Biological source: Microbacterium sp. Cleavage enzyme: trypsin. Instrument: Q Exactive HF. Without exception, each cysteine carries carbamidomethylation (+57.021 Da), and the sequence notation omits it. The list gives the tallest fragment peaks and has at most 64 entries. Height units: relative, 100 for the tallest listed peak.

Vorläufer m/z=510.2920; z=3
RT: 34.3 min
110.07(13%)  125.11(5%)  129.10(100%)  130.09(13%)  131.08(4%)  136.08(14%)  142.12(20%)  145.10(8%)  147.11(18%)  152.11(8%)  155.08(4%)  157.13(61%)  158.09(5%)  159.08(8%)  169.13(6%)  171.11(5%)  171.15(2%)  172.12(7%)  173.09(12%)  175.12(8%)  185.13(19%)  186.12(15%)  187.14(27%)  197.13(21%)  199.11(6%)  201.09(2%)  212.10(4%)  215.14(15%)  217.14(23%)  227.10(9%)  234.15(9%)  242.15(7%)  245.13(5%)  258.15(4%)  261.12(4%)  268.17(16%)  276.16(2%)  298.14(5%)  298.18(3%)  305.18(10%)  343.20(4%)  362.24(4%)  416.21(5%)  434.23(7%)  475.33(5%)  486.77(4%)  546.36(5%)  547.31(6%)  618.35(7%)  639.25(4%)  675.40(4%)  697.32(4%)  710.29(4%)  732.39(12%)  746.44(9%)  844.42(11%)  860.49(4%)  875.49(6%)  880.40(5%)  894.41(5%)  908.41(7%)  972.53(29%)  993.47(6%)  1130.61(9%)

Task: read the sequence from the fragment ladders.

Neutral precursor mass: 1527.854 Da, from m/z 510.2920 at charge 3+.

Stepping through the y ions from the C-terminus, beginning from water plus a proton (19.018):
y1 147.11: +128.09 = K
y2 234.15: +87.04 = S
y3 362.24: +128.09 = K
y4 475.33: +113.09 = L/I
y5 546.36: +71.03 = A
y6 675.40: +129.04 = E
y7 746.44: +71.04 = A
y8 875.49: +129.05 = E
y9 972.53: +97.04 = P
y11 1130.61: +158.08 = a gap that fits A + S, or G + T (order open)
From the final y ion to the whole peptide (MH+): 398.25 = an unresolved gap

Putting the steps together: <gap 398.25><gap 158.08>PEAEALKSK. This is not a full sequence. I and L are not distinguished.

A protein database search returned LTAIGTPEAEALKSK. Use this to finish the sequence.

LTAI weighs 398.253, for the gap of 398.25.
GT weighs 158.069, for the gap of 158.08.
Peptide mass: 1527.851 Da (calculated).

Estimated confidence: confident, 99%
Peaks accounted for: {"129.10": "y1-H2O", "972.53": "y9", "187.14": "a2", "197.13": "b2-H2O", "147.11": "y1", "268.17": "b3-H2O", "215.14": "b2", "130.09": "y1-NH3", "746.44": "y7", "1130.61": "y11", "234.15": "y2", "242.15": "AIG internal", "875.49": "y8", "546.36": "y5", "475.33": "y4", "298.14": "PEA internal", "343.20": "TAIG internal", "675.40": "y6", "362.24": "y3", "486.77": "y9²⁺"}